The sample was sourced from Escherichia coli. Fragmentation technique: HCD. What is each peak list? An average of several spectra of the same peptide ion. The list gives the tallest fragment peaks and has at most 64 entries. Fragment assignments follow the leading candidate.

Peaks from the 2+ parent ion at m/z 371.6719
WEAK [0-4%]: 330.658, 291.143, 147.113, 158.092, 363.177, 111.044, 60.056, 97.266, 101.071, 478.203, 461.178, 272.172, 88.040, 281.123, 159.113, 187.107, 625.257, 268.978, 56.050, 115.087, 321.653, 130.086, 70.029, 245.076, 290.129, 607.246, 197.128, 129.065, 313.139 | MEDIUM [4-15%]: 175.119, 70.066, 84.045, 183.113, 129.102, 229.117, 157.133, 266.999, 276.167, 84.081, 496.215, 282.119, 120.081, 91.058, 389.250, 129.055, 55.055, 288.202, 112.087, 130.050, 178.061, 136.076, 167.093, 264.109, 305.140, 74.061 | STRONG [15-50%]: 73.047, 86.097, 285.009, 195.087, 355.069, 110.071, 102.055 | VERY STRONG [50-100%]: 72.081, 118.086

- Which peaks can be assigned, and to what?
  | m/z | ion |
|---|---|
| 118.086 | y1 |
| 195.087 | b2 |
| 282.119 | b3 |
| 496.215 | b5 |
| 625.257 | b6 |
| 229.117 | y2-H2O |
| 264.109 | b3-H2O |
| 363.177 | b4-H2O |
| 478.203 | b5-H2O |
| 607.246 | b6-H2O |
| 167.093 | a2 |
| 159.113 | int. SV-CO |
| 187.107 | int. SV |
| 245.076 | int. DE |
| 72.081 | imm. V |
| 84.045 | imm. E-H2O |
| 88.040 | imm. D |
| 102.055 | imm. E |
| 110.071 | imm. H |

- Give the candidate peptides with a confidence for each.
  GHSVDEV (0.98)

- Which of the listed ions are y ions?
  y1.